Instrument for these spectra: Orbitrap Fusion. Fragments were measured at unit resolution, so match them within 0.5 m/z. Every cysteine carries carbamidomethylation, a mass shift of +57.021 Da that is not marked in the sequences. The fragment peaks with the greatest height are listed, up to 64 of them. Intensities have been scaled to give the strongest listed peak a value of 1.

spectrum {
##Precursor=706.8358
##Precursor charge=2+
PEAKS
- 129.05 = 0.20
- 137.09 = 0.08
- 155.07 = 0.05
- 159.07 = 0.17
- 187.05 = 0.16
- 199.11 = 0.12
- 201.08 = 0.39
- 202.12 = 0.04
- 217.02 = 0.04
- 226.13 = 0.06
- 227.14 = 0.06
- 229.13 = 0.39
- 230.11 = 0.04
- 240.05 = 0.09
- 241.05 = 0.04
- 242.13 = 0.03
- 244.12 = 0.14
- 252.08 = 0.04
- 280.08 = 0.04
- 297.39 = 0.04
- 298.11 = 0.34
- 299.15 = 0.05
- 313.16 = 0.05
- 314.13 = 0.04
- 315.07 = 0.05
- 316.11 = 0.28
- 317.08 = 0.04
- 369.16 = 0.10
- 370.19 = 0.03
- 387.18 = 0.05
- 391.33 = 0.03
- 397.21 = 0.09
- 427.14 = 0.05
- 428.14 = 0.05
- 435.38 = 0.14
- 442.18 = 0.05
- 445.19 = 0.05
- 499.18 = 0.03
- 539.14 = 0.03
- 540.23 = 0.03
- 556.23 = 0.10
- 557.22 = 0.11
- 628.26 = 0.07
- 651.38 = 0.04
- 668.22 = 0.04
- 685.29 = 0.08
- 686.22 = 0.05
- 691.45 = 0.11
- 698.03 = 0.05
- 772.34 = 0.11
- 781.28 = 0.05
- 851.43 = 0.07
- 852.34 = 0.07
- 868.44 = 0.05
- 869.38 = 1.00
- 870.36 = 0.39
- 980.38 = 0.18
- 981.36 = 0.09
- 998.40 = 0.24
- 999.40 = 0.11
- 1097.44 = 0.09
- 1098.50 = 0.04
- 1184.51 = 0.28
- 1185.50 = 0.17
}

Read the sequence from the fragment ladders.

The neutral mass is 1411.657 Da for the 2+ precursor at m/z 706.8358.

The y-ion series, read from the C-terminus, with a start of 19.018 (water plus a proton):
y? 155.07: +136.05 = an unread stretch
y? 242.13: +87.06 = S
y? 313.16: +71.03 = A
y? 442.18: +129.02 = E
y? 556.23: +114.05 = N
y? 685.29: +129.06 = E
y? 772.34: +87.05 = S
y? 869.38: +97.04 = P
y? 998.40: +129.02 = E
y? 1097.44: +99.04 = V
y? 1184.51: +87.07 = S
Final y -> MH+: 228.15 = a gap, perhaps D + L/I, or E + V, or M + P, or N + N

b series (read from the N-terminus; start 1.007, a proton):
b2 229.13: +228.12 = a gap, perhaps D + L/I, or E + V, or M + P, or N + N
b3 316.11: +86.98 = S

The steps fix {228.12}SVEPSENEAS{136.05}, where a mass stands for residues that they leave open.

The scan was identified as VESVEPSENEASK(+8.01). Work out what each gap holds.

228.12 = VE (calculated 228.111)
136.05 = K(+8.01) (calculated 136.109)
Its calculated mass is 1411.656 Da, and the precursor gives 1411.657.

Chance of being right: 99%
Peak assignments: 137.09 = y1-H2O+ | 155.07 = y1+ | 201.08 = a2+ | 229.13 = b2+ | 242.13 = y2+ | 298.11 = b3-H2O+ | 313.16 = y3+ | 316.11 = b3+ | 387.18 = a4+ | 397.21 = b4-H2O+ | 435.38 = y8++ | 442.18 = y4+ | 539.14 = y5-NH3+ | 556.23 = y5+ | 668.22 = y6-NH3+ | 685.29 = y6+ | 772.34 = y7+ | 851.43 = y8-H2O+ | 869.38 = y8+ | 870.36 = y8+ 13C | 980.38 = y9-H2O+ | 998.40 = y9+ | 999.40 = y9+ 13C | 1097.44 = y10+ | 1098.50 = y10+ 13C | 1184.51 = y11+ | 1185.50 = y11+ 13C